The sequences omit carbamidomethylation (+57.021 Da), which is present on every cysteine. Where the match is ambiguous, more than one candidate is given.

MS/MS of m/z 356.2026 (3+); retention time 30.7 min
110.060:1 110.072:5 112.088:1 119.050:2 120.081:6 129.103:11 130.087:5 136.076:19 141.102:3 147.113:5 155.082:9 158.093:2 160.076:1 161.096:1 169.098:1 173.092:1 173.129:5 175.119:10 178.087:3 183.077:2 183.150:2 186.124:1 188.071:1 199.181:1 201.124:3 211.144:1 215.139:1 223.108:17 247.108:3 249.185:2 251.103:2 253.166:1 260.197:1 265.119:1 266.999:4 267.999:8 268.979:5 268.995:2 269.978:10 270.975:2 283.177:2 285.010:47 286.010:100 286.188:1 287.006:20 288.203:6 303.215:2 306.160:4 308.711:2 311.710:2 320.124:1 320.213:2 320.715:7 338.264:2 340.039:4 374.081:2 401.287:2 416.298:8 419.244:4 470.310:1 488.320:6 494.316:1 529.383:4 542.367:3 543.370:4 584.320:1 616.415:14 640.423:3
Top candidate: EASYSLIRK
P(correct): 99%
Chemical formula: C47H79N13O15
Calculated mass: 1065.5819 Da
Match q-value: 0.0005
From protein: Heterochromatin protein 1-binding protein 3 (Hp1bp3, Q3TEA8)
Organism: Mus musculus
Neutral mass: 1065.586 Da
Annotation: 112.09 Imm-R-NH3, 129.10 y1-H2O, 130.09 y1-NH3, 136.08 Imm-Y, 147.11 y1, 173.09 a2, 183.08 b2-H2O, 286.19 y2-NH3, 303.22 y2, 308.71 y5^2, 416.30 y3, 529.38 y4, 616.42 y5

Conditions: Species of origin: Mus musculus. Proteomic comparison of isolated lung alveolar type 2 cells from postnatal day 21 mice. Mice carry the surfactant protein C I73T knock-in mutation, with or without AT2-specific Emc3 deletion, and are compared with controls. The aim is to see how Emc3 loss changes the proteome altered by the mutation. enzyme=trypsin. The spectra come from Q Exactive HF, and fragmentation was by HCD.